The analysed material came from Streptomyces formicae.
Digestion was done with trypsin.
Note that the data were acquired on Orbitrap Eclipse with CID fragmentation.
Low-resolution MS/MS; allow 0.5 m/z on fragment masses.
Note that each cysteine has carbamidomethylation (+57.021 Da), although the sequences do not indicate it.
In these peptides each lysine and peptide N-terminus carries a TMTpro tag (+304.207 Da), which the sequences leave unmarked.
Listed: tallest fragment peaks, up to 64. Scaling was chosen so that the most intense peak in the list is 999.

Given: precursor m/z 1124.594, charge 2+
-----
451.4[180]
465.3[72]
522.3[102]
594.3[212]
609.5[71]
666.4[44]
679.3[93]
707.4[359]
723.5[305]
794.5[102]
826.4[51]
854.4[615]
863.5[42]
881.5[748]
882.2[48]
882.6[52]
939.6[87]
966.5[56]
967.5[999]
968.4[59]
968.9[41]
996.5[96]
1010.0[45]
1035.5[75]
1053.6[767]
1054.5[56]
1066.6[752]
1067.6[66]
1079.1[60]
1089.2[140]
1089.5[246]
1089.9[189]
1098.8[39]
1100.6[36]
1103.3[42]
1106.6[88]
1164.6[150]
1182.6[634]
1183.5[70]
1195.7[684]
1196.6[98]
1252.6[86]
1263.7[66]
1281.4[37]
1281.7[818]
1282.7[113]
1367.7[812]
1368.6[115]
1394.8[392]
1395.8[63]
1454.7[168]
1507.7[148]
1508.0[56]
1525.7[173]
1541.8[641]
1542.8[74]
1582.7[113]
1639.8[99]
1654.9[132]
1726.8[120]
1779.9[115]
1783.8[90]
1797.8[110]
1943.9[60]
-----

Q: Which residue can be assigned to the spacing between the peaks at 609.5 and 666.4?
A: Gap: 56.9 | Match: glycine (G) | Residue mass: 57.0

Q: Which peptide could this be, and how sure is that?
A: CEIFIVEGDSAGGSAK [firm, 99%]

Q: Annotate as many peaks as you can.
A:
967.5  b5
1281.7  y11
1367.7  b9
1053.6  y9
1066.6  b6
881.5  y7
1195.7  b7
1541.8  y13
1182.6  y10
854.4  b4
1394.8  y12
707.4  b3
723.5  y5
594.3  b2
451.4  y1
1525.7  b11
1454.7  b10
1164.6  y10-H2O
1507.7  b11-H2O
1654.9  y14
1726.8  b14
1368.6  b9 13C
1779.9  b15-H2O
1582.7  b12
1282.7  y11 13C
1797.8  b15
522.3  y2
794.5  y6
1639.8  b13
1196.6  b7 13C
996.5  y8
679.3  a3
1783.8  y15
939.6  a5
1252.6  b8
1035.5  y9-H2O
1542.8  y13 13C
465.3  b1
609.5  y3
1183.5  y10 13C
1067.6  b6 13C
1263.7  y11-H2O
1395.8  y12 13C
968.4  b5 13C
1054.5  y9 13C
826.4  a4
666.4  y4
863.5  y7-H2O

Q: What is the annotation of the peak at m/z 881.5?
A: That's y7 at m/z 881.5, in other words the last 7 residues (SAGGSAK), charge 1+.

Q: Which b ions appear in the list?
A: b1, b2, b3, b4, b5, b6, b7, b8, b9, b10, b11, b12, b13, b14 and b15.

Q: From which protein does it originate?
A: DNA gyrase subunit B (gyrB, A0ABY3WC08), residues 470 to 485.

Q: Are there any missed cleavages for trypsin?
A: No missed sites.